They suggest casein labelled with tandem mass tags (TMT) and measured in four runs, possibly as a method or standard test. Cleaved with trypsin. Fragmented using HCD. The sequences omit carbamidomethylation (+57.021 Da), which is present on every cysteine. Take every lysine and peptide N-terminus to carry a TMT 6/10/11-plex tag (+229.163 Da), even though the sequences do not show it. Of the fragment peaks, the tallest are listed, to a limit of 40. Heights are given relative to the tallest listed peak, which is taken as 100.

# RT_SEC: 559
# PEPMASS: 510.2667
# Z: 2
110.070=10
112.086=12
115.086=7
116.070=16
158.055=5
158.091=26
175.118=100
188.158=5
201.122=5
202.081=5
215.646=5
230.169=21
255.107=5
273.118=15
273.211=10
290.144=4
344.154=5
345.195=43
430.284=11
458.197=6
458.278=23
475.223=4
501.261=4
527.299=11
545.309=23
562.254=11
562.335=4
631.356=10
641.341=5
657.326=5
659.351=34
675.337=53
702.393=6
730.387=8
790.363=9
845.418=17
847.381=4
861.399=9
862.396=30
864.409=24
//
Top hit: DISNADR
Reliability: 99%
Mods: only the fixed ones
Chemical formula: C38[13C]4H71N12[15N]O16
Theoretical neutral mass: 1018.5246 Da
Error: -5.7 ppm
Backbone bonds with an ion: 6 of 6
Precursor neutral mass: 1018.519 Da
Specificity: one end was not made by the enzyme
Residues the ladder does not order: none
What each peak is: 175.118 y1, 290.144 y2, 475.223 y4, 562.254 y5, 675.337 y6, 345.195 b1, 458.278 b2, 545.309 b3, 659.351 b4, 730.387 b5, 845.418 b6, 158.091 y1-NH3, 273.118 y2-NH3, 344.154 y3-NH3, 458.197 y4-NH3, 657.326 y6-H2O, 527.299 b3-H2O, 641.341 b4-H2O, 430.284 a2, 631.356 a4, 702.393 a5, 501.261 p-H2O++, 201.122 int(IS), 202.081 int(SN), 112.086 immonium R-NH3, 230.169 whole tag